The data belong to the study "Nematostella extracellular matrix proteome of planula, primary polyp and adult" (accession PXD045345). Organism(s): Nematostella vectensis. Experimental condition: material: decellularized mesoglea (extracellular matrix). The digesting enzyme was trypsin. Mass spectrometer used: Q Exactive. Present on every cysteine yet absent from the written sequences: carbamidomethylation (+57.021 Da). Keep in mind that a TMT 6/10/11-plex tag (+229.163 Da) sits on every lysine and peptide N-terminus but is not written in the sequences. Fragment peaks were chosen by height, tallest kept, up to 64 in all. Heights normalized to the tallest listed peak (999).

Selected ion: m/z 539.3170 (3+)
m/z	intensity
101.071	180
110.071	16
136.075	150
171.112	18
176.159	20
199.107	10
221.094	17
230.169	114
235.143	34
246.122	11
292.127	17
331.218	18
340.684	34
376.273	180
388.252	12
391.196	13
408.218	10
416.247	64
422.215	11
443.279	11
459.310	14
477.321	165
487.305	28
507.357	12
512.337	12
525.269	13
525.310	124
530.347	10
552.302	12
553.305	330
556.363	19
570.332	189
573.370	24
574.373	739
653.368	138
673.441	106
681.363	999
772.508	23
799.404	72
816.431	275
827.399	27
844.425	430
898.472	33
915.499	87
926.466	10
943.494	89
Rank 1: WHQYVVPTK
Conf.: almost certain
Calculated mass: 1614.9288 Da; Explained intensity: 88%; Source protein: EGF-like domain-containing protein (NEMVEDRAFT_v1g232062, A7RNR1); Location: 149-157; Protein's organism: Nematostella vectensis; Order not fixed by the main ion series: none
Interpreted peaks: immonium Q = 101.071 | immonium H = 110.071 | immonium Y = 136.075 | int PT-CO = 171.112 | int PT = 199.107 | cleaved tag = 230.169 | int QY = 292.127 | y(1) = 376.273 | a(1) = 388.252 | int QYV = 391.196 | b(1) = 416.247 | y(2)-H2O = 459.310 | y(2) = 477.321 | a(2) = 525.310 | b(2) = 553.305 | y(3)-H2O = 556.363 | y(3) = 574.373 | a(3) = 653.368 | y(4) = 673.441 | b(3) = 681.363 | y(5) = 772.508 | a(4) = 816.431 | b(4)-NH3 = 827.399 | b(4) = 844.425 | a(5) = 915.499 | b(5)-NH3 = 926.466 | b(5) = 943.494